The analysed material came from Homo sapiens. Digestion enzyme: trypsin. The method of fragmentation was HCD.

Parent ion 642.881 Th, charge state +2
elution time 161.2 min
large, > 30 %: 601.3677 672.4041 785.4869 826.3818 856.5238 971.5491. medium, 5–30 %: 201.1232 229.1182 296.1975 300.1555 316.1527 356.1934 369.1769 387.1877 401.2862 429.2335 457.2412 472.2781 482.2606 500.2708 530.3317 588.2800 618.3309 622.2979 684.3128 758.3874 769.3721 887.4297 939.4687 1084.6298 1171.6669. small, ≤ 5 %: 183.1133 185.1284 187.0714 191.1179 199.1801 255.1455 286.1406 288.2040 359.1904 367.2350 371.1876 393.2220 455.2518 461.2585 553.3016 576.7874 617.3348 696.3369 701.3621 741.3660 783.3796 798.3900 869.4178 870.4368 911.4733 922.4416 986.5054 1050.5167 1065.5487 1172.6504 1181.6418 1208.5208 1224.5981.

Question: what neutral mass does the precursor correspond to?
Result 1283.747 Da; calc: (m/z − 1.00728) × 2.

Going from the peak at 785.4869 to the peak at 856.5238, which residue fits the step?
Delta = 71.0369; match: alanine (A) (residue mass 71.0371).

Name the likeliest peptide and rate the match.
{"LSIDAIAAQ(+0.98)LLR": "very strong, 99%"}

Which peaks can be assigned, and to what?
672.4041 y6; 971.5491 y9; 785.4869 y7; 856.5238 y8; 601.3677 y5; 1084.6298 y10; 201.1232 b2; 1171.6669 y11; 482.2606 b5-H2O; 300.1555 int. IDA; 387.1877 int. SIDA; 530.3317 y4; 296.1975 b3-H2O; 229.1182 int. ID; 316.1527 int. SID; 401.2862 y3; 500.2708 b5; 429.2335 b4; 472.2781 a5; 183.1133 b2-H2O; 288.2040 y2; 187.0714 int. DA; 185.1284 int. AI

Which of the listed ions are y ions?
y2, y3, y4, y5, y6, y7, y8, y9, y10 and y11.